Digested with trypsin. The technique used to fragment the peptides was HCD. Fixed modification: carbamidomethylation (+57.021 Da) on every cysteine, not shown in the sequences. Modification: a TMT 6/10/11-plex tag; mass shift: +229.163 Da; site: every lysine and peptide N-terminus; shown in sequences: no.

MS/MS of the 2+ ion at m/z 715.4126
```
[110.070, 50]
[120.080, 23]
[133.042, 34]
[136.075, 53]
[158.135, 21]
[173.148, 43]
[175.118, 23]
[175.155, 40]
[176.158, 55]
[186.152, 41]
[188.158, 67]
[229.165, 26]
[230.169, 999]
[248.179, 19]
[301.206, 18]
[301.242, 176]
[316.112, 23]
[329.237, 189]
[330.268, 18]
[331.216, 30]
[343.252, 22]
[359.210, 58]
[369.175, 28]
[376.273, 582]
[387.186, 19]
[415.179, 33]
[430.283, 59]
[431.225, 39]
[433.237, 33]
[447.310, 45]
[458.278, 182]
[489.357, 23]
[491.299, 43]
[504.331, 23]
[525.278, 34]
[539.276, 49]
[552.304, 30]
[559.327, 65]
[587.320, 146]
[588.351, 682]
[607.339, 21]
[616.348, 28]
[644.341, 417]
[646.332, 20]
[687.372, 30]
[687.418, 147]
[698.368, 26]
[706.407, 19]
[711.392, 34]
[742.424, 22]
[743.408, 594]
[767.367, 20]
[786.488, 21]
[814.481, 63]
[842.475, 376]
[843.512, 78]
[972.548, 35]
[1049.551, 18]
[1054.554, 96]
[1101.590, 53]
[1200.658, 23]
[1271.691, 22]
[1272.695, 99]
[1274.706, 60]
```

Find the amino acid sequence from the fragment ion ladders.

The neutral mass is 1428.811 Da for the 2+ precursor at m/z 715.4126.

Stepping through the y ions from the C-terminus, beginning from water plus a proton (19.018):
y1 376.273: +357.255 = K(+229.16)
y2 491.299: +115.026 = D
y3 588.351: +97.052 = P
y4 687.418: +99.067 = V
y5 786.488: +99.070 = V
y6 843.512: +57.024 = G
y7 972.548: +129.036 = E
y8 1101.590: +129.042 = E
MH+ exceeds the last y ion by 328.23, corresponding to V with the terminal +229.16

The b-ion series, read from the N-terminus, with a start of 1.007 (one proton):
b1 329.237: +328.230 = V with the terminal +229.16
b2 458.278: +129.041 = E
b3 587.320: +129.042 = E
b4 644.341: +57.021 = G
b5 743.408: +99.067 = V
b6 842.475: +99.067 = V
b8 1054.554: +212.079 = a gap that may be D + P (this step gives no order)
From the final b ion to the whole peptide (MH+ minus water): 357.25 = K(+229.16)

Match = VEEGVVPDK, mass (calc.) = 1428.823 Da.

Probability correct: 0.99
Peak assignments:
y1	376.27
y2	491.30
y3	588.35
y4	687.42
y5	786.49
y6	843.51
y7	972.55
y8	1101.59
b1	329.24
b2	458.28
b3	587.32
b4	644.34
b5	743.41
b6	842.48
b8	1054.55
a1	301.24
a2	430.28
a3	559.33
a4	616.35
a6	814.48
p-H2O^2+	706.41
EEG internal	316.11
EEGV internal	415.18
cleaved tag	230.17